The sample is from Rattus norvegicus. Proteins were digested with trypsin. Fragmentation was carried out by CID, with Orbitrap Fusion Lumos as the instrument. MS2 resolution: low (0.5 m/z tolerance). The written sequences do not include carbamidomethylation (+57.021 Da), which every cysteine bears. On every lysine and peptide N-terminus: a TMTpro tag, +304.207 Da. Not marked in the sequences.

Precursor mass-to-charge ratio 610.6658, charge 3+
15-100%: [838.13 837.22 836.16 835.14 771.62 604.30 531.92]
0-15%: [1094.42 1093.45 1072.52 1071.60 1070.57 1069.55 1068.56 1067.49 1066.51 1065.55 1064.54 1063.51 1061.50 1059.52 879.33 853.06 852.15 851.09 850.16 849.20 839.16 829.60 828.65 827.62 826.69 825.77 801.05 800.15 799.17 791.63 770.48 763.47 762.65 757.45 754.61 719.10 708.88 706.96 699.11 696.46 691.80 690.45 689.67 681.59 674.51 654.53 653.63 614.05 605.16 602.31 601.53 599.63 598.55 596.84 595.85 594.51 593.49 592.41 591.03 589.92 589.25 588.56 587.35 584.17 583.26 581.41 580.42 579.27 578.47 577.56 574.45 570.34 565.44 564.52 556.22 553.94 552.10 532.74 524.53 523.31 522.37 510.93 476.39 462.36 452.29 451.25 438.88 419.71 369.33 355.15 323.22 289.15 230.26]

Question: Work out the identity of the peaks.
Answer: 289.15 y3; 604.30 y5; 879.33 y7; 1093.45 y9; 476.39 b3(2+); 706.96 b6(2+); 771.62 b7(2+); 800.15 b8(2+); 828.65 b9(2+); 605.16 y5 13C; 1094.42 y9 13C

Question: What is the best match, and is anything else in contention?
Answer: KTICDWEGGR - 0.99